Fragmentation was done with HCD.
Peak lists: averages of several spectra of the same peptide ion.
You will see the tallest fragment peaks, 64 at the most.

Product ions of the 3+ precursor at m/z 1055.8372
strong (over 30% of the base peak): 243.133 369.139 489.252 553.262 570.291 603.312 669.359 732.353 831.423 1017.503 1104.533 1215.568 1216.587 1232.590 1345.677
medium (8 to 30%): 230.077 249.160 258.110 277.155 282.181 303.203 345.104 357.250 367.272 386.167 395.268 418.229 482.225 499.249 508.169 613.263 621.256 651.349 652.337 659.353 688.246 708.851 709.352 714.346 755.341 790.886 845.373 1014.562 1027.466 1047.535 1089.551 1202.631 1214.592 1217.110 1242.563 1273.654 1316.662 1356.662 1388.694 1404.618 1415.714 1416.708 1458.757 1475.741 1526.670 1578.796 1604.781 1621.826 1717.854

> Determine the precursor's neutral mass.
Taking the proton mass 1.00728 off the m/z and then multiplying by 3 gives 3164.490 Da.

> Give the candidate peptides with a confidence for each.
1) QEQLAVTNNDENSTYLIQSWVENADGVK - 99%

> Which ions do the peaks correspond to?
y(3) 303.203, y(4) 418.229, y(6) 603.312, y(7) 732.353, y(8) 831.423, y(9) 1017.503, y(10) 1104.533, y(11) 1232.590, y(12) 1345.677, y(13) 1458.757, y(14) 1621.826, b(2) 258.110, b(3) 386.167, b(4) 499.249, b(5) 570.291, b(6) 669.359, b(11) 1242.563, y(7)-18 714.346, y(11)-18 1214.592, y(11)-17 1215.568, y(14)-17 1604.781, b(3)-17 369.139, b(4)-17 482.225, b(5)-17 553.262, b(6)-18 651.349, b(6)-17 652.337, b(14)-18 1526.670, int ND 230.077, int YL-28 249.160, int YL 277.155, y(11)-17 isotope 1216.587

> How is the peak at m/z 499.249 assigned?
Ion: b(4). m/z: 499.249. Corresponds to the first 4 residues (QEQL), charge 1+.